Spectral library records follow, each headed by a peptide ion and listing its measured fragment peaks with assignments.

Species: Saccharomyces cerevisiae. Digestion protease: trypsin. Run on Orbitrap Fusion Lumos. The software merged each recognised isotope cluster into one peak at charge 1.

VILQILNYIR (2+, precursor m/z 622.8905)
183.11 <1>
183.15 <3>
185.09 <9>
185.17 <51> a2
187.19 <1>
197.13 <6>
199.11 <2>
199.18 <3> internal IL-28
201.12 <1>
203.07 <1>
204.82 <1>
211.14 <4>
213.09 <17>
213.15 <2>
213.16 <37> b2
214.15 <2> internal LQ-28
215.14 <2>
225.12 <3>
227.10 <4>
227.18 <3> internal IL
228.13 <2> internal LN
229.12 <2>
234.14 <4>
242.15 <22> internal LQ
243.13 <3>
284.16 <2>
288.20 <4> y2
305.18 <4>
310.21 <7>
312.15 <2>
326.24 <8> b3
340.19 <5>
341.22 <2> internal ILN
343.27 <2>
355.23 <8> internal ILQ
360.16 <3>
362.21 <2>
381.18 <2>
383.23 <2>
391.20 <2> internal LNY
398.68 <1>
406.73 <1>
421.21 <2>
434.23 <3>
439.25 <2>
454.30 <9> b4
459.22 <1>
468.32 <1> internal ILQI
508.80 <1>
510.22 <4>
516.82 <1> y8^2+
547.31 <4>
548.28 <2> y4-17
559.29 <2>
565.31 <21> y4
567.39 <2> b5
605.30 <4>
650.40 <2>
661.37 <2> y5-17
663.41 <2>
664.41 <2>
665.41 <3>
678.39 <60> y5
743.43 <15>
763.48 <3>
774.45 <2> y6-17
782.78 <1>
791.48 <82> y6
830.46 <4>
869.47 <2>
887.48 <10>
901.53 <12>
902.51 <14> y7-17
919.54 <69> y7
987.50 <2>
1005.99 <1>
1006.12 <2>
1015.60 <7> y8-17
1032.62 <100> y8
1034.55 <14>
1103.59 <2>
1131.56 <2>
1145.70 <5> y9
1149.58 <14>
Match probability: 99%

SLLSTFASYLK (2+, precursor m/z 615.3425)
201.12 <66> b2
211.14 <5>
229.12 <6>
235.65 <5>
240.10 <7>
251.10 <5> internal SY
260.20 <7> y2
282.06 <5>
314.21 <10> b3
326.62 <4>
362.29 <5>
373.15 <6>
381.68 <4>
407.72 <5>
423.26 <9> y3
430.17 <8>
484.26 <5>
485.21 <5>
510.29 <14> y4
513.91 <4>
532.25 <5>
581.33 <19> y5
594.94 <5>
597.25 <6>
673.53 <5>
728.40 <36> y6
793.43 <5>
809.17 <5>
829.45 <39> y7
880.47 <7>
905.51 <9>
916.48 <100> y8
1006.42 <8>
1018.57 <12>
1029.56 <89> y9
Match probability: 99%

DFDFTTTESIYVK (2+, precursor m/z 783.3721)
181.10 <2>
184.11 <2>
185.09 <2> internal TT-18
186.12 <1>
190.09 <1>
197.13 <3>
199.11 <3>
201.12 <4> internal SI
203.10 <2> internal TT
204.13 <4>
211.14 <2>
213.09 <2> internal TE-18
213.16 <2>
215.14 <2>
217.08 <2> internal ES
217.10 <5>
221.13 <3> internal FT-28
227.10 <3>
231.10 <2> internal TE
231.11 <3> internal FT-18
232.57 <1>
234.12 <6>
235.11 <100> a2
235.14 <2>
244.09 <2>
245.09 <7> b2-18
246.18 <7> y2
249.12 <6> internal FT
249.16 <4> internal IY-28
262.12 <13>
263.10 <48> b2
277.16 <6> internal IY
301.19 <3>
306.15 <5>
312.16 <2>
317.22 <3>
346.14 <6> internal DFT-18
355.16 <5>
360.12 <6> b3-18
363.17 <7>
364.15 <5> internal DFT
364.19 <2> internal SIY
367.24 <2>
378.13 <58> b3
401.17 <3>
409.25 <23> y3
413.21 <3>
434.16 <2>
440.22 <2>
445.24 <2>
459.81 <1>
468.25 <2>
479.18 <2>
514.25 <5>
522.33 <6> y4
525.20 <2> b4
532.27 <2>
568.31 <2>
597.29 <3>
602.82 <8>
608.24 <2> b5-18
609.36 <17> y5
615.30 <3>
626.25 <3> b5
633.31 <2>
650.36 <2>
653.34 <4>
673.40 <2>
696.34 <2>
720.40 <2> y6-18
737.39 <7>
738.40 <10> y6
760.36 <2>
765.89 <2>
766.49 <2>
778.36 <2>
822.46 <2>
839.45 <23> y7
850.47 <5>
922.48 <2> y8-18
940.50 <46> y8
977.50 <2>
978.53 <5>
1001.50 <2>
1004.74 <2>
1005.05 <2>
1005.16 <2>
1005.52 <4>
1013.47 <3>
1023.54 <3> y9-18
1041.55 <61> y9
1082.51 <12>
1107.57 <3>
1140.63 <11>
1170.61 <4> y10-18
1188.62 <26> y10
1204.63 <20>
1241.68 <2>
1303.64 <28> y11
1305.67 <5>
Match probability: 99%

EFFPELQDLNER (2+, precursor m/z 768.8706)
183.15 <3>
187.11 <1>
187.14 <1>
199.11 <4> internal PE-28
199.18 <1>
201.12 <2>
205.10 <2>
211.14 <1>
215.14 <1>
217.13 <2> internal FP-28
219.15 <1>
223.11 <1>
226.12 <2>
227.10 <10> internal PE
231.11 <5>
244.09 <1> internal QD
245.08 <2>
245.13 <1> internal FP
249.12 <19> a2
255.15 <3>
259.11 <6> b2-18
272.17 <3>
277.12 <17> b2
320.12 <4>
340.19 <4> internal PEL
374.17 <2> internal FPE
375.24 <5>
391.20 <1>
418.21 <3> y3
424.18 <1> b3
435.24 <3>
453.25 <2>
468.25 <1> internal PELQ
474.30 <5>
530.28 <3>
531.29 <7> y4
548.28 <1> y9-18^2+
548.77 <1> y9-17^2+
557.33 <1>
566.28 <6>
583.27 <2> internal PELQD
587.39 <2>
630.82 <6> y10^2+
644.41 <9>
646.32 <9> y5
680.32 <8>
683.44 <1>
745.46 <10>
756.37 <1> y6-18
757.35 <2> y6-17
774.37 <12> y6
814.41 <1>
834.45 <1>
843.38 <4>
866.47 <3>
887.46 <21> y7
892.52 <7>
896.43 <1>
912.40 <1>
913.39 <1>
930.42 <9>
951.45 <3>
979.56 <2>
989.58 <11>
998.49 <2> y8-18
999.48 <5> y8-17
1001.46 <11>
1008.18 <1>
1016.50 <13> y8
1095.55 <1> y9-18
1096.53 <2> y9-17
1113.55 <100> y9
1124.56 <3>
1260.62 <8> y10
1323.70 <5>
Match probability: 99%

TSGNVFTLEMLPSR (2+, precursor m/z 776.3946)
186.09 <3>
187.14 <3>
189.09 <5> b2
199.18 <5>
201.12 <5>
217.14 <4>
218.10 <3>
226.08 <5>
228.10 <4> b3-18
229.12 <3>
233.10 <5>
243.11 <4>
244.09 <4>
246.09 <5>
256.14 <13>
261.09 <7>
268.14 <7>
269.12 <9>
271.14 <5> internal GNV
286.15 <5>
287.14 <5>
304.16 <13>
315.13 <3>
317.13 <5>
359.20 <26> y3
360.15 <10> b4
397.18 <3>
403.23 <14>
418.20 <3>
425.22 <3>
431.22 <4> a5
441.21 <4> b5-18
442.19 <5> b5-17
444.70 <4>
453.21 <4>
459.22 <14> b5
460.25 <84>
472.29 <7> y4
531.29 <44>
541.27 <3>
543.26 <3>
548.31 <3>
603.33 <8> y5
628.31 <15>
645.33 <63> y11-17^2+
656.30 <3>
732.37 <23> y6
756.37 <10>
757.35 <31>
759.39 <3>
767.89 <4>
768.38 <3>
774.38 <58>
785.34 <5>
842.67 <4>
845.46 <26> y7
855.66 <3>
869.40 <3>
870.38 <4>
888.39 <29>
905.42 <44>
921.21 <3>
922.21 <4>
938.71 <3>
939.40 <3>
946.50 <49> y8
961.71 <3>
964.75 <3>
979.71 <3>
986.73 <4>
1006.78 <3>
1008.54 <3>
1012.26 <3>
1017.25 <6>
1018.50 <3>
1034.25 <4>
1052.49 <3>
1061.30 <3>
1075.56 <7> y9-18
1093.57 <100> y9
1100.80 <4>
1122.58 <10>
1192.64 <15> y10
1236.68 <4>
1306.70 <9>
1328.61 <3>
1363.71 <9> y12
1821.40 <7>
1894.42 <8>
1912.42 <7>
1938.42 <20>
1956.43 <14>
1974.43 <15>
2025.52 <8>
2051.49 <16>
2068.50 <26>
2086.52 <12>
2137.59 <6>
2164.58 <8>
2182.58 <9>
Match probability: 99%